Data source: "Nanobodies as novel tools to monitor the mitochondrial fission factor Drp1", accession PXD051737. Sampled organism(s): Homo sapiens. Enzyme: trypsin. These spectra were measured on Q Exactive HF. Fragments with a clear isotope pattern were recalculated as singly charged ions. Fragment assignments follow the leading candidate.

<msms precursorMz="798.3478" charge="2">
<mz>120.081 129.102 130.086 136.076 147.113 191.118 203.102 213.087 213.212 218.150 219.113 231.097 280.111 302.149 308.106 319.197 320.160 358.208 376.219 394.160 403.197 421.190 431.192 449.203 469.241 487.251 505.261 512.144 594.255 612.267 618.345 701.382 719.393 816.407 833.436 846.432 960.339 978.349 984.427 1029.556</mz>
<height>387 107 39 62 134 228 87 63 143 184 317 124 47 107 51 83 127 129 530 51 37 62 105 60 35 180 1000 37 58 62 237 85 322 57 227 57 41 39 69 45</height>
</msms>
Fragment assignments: 120.081 (imm(F)), 129.102 (y1-H2O), 130.086 (y1-NH3), 136.076 (imm(Y)), 147.113 (y1), 191.118 (a2), 203.102 (internal TE-CO), 213.087 (internal TE-H2O), 218.150 (y2), 219.113 (b2), 231.097 (internal TE), 302.149 (b3-H2O), 319.197 (y3), 320.160 (b3), 358.208 (y4-H2O), 376.219 (y4), 394.160 (internal TEY), 431.192 (b4-H2O), 449.203 (b4), 487.251 (y5-H2O), 505.261 (y5), 594.255 (b5-H2O), 612.267 (b5), 618.345 (y6), 701.382 (y7-H2O), 719.393 (y7), 816.407 (y8-NH3), 833.436 (y8), 960.339 (b8-H2O), 978.349 (b8), 984.427 (y9)
ID: FATEYC(triox)NTIEGTAK
Probability correct: 90%
Error: -0.7 ppm
Intensity explained: 91%
From protein: Dynamin-1-like protein (DNM1L, O00429)
Position in protein: 340-353
Species: Homo sapiens
Observed mass: 1594.681 Da
Order not fixed by the main ion series: F1-A2